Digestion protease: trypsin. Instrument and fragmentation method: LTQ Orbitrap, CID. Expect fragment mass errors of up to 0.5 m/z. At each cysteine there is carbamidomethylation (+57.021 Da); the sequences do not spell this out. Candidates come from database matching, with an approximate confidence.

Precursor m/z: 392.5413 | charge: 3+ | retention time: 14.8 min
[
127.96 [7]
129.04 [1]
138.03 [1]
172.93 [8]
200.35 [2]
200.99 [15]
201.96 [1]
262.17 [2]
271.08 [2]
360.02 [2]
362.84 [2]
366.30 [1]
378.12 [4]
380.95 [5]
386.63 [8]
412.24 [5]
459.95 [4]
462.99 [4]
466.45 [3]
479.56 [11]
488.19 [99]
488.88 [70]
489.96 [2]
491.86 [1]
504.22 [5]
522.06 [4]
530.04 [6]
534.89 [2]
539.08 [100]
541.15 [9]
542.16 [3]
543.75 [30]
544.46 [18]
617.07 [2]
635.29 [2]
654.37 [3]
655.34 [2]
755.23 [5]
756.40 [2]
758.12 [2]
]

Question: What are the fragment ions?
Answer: 412.24 [y4]; 541.15 [y5 +E]; 654.37 [y6 +L]; 755.23 [y7 +T]; 378.12 [y7²⁺]; 459.95 [y8²⁺ +Y]; 488.19 [y9²⁺ +G]; 539.08 [y10²⁺ +T]; 200.99 [b2 +VT]; 522.06 [b5 +GYT]; 504.22 [b5-H2O]; 172.93 [a2]; 386.63 [p-H2O³⁺]; 542.16 [y5 iso1]; 756.40 [y7 iso1]

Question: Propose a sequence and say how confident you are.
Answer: VTGYTLEGHAK
ID confidence: secure
Competing matches: nothing close

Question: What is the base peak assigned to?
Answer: m/z 539.08 is y10²⁺: the last 10 residues (TGYTLEGHAK), charge 2+.

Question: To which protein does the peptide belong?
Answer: L-fucose isomerase (fucI, B2UN39), residues 373 to 383.